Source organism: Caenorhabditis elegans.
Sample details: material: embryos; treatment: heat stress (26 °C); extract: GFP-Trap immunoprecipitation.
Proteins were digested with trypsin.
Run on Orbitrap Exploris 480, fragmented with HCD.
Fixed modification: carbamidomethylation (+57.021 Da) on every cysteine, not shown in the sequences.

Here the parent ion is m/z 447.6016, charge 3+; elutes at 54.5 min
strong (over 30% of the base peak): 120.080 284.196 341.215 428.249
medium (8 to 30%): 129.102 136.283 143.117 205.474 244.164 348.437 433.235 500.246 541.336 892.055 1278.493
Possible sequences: {"IGLIQFQISPPK": "90%"}
Precursor error: -2.5 ppm
Backbone bonds with an ion: 5 of 11
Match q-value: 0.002
Organism: Caenorhabditis elegans
Ions assigned: 120.08 -> imm(F), 129.10 -> y1-H2O, 143.12 -> a2, 244.16 -> y2, 284.20 -> b3, 341.22 -> y3, 428.25 -> y4, 541.34 -> y5